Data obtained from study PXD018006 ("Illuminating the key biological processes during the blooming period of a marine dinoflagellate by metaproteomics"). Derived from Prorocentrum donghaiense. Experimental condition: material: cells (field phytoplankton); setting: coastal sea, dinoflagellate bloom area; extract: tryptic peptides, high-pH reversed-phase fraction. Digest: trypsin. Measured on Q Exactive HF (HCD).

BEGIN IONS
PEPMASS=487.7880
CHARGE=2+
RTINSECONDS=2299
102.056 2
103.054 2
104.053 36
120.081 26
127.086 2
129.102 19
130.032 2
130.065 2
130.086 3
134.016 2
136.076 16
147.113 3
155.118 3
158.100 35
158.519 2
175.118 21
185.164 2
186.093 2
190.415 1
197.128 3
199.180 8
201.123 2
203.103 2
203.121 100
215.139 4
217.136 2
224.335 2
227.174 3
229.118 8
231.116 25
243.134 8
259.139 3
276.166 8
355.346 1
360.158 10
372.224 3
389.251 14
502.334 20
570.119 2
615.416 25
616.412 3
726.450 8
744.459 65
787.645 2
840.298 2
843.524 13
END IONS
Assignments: 175.12: y1 +R | 276.17: y2 +T | 389.25: y3 +L | 502.33: y4 +I | 615.42: y5 +L | 744.46: y6 +E | 843.52: y7 +V | 231.12: b2 +MV | 360.16: b3 +E | 259.14: y2-NH3 | 372.22: y3-NH3 | 726.45: y6-H2O | 203.12: a2 | 197.13: LT-H2O internal | 199.18: LI-CO internal | 201.12: VE-CO internal | 215.14: LT internal | 227.17: LI internal | 229.12: VE internal | 243.13: EL internal | 102.06: imm. E | 104.05: imm. M
Ranked matches: {"MVELILTR": "99%"}
Mods: none | Formula: C43H79N11O12S | Cleavages seen: 7 of 7